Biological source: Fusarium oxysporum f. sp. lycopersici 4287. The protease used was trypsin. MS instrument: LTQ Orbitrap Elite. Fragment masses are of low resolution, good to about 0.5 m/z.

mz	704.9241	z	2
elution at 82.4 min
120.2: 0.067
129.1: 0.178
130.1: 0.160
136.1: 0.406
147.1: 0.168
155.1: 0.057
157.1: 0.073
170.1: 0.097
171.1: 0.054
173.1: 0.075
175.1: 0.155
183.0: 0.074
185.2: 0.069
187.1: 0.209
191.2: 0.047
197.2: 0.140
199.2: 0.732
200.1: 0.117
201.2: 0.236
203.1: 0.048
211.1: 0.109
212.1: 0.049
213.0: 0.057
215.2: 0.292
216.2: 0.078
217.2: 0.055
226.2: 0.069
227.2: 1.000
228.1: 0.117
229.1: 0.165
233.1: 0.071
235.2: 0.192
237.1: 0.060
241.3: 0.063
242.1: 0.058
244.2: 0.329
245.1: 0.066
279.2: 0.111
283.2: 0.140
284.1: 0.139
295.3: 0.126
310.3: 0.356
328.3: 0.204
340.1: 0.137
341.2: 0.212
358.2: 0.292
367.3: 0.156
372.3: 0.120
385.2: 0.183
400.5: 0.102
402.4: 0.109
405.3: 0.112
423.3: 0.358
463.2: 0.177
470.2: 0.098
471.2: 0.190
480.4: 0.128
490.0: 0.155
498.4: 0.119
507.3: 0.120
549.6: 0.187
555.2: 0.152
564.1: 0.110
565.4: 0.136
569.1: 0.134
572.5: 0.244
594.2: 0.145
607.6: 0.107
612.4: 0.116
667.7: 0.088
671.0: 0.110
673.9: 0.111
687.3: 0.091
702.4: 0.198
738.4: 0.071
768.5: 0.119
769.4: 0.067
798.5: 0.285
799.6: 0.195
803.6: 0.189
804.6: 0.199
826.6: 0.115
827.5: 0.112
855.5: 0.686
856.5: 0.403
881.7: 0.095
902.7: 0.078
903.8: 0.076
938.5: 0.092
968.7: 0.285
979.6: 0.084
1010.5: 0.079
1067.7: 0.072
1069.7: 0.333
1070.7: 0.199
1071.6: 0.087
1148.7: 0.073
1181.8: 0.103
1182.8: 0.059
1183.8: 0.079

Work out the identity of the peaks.
147.1: y1, 244.2: y2, 358.2: y3, 471.2: y4, 572.5: y5, 798.5: y7, 855.5: y8, 968.7: y9, 1069.7: y10, 227.2: b2, 938.5: b9, 129.1: y1-18, 226.2: y2-18, 341.2: y3-17, 423.3: b4-18, 1148.7: b11-17, 199.2: a2, 340.1: b3 or y3-18, 856.5: y8 M+1, 1070.7: y10 M+1

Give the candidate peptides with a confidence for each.
1. LLITIGPETINPK: 99%

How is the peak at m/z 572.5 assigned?
The identity of the m/z 572.5 peak is y5: the last 5 residues (TINPK), charge 1+.

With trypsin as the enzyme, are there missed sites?
Missed sites: 0.